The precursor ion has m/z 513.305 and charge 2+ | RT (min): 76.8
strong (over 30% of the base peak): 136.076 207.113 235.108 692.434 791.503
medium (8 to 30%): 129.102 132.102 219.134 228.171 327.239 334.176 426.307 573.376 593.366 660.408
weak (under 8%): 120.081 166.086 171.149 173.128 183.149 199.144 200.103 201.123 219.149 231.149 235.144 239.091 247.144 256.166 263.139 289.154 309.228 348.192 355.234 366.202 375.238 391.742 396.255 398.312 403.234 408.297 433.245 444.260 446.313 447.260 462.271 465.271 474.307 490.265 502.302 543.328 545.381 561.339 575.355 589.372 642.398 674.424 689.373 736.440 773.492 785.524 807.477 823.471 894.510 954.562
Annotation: 120.081 -> F immonium | 132.102 -> y1+ | 136.076 -> Y immonium | 171.149 -> int. VV-CO | 199.144 -> int. VV | 201.123 -> y2-H2O+ | 207.113 -> a2+ | 219.134 -> y2+ | 219.149 -> int. VF-CO | 228.171 -> int. VK | 235.108 -> b2+ | 235.144 -> int. YV-CO | 247.144 -> int. VF | 263.139 -> int. YV | 327.239 -> int. VVK | 334.176 -> b3+ | 348.192 -> y3-H2O+ | 366.202 -> y3+ | 375.238 -> int. KVF | 396.255 -> y7++ | 426.307 -> int. VVKV | 433.245 -> b4+ | 447.260 -> y4-H2O+ | 462.271 -> int. KVFS | 465.271 -> y4+ | 474.307 -> int. VKVF | 543.328 -> b5-H2O+ | 561.339 -> b5+ | 575.355 -> y5-H2O+ | 593.366 -> y5+ | 642.398 -> b6-H2O+ | 660.408 -> b6+ | 674.424 -> y6-H2O+ | 692.434 -> y6+ | 773.492 -> y7-H2O+ | 791.503 -> y7+ | 807.477 -> b7+ | 894.510 -> b8+ | 954.562 -> y8+
Hits:
1. AYVVKVFSL (99%)
Monoisotopic mass: 1024.5957 Da | Protein: Complement C3 (C3, P01024) | Location: 1080-1088 | Organism: Homo sapiens | Neutral mass: 1024.595 Da

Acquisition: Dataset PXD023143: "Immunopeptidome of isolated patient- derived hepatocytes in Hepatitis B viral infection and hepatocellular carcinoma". Source organism: Homo sapiens. The sample: extract: HLA-I bound peptides (immunoprecipitation). Digestion enzyme: none used. For these measurements the instrument was Orbitrap Fusion Lumos and fragmentation was done by HCD.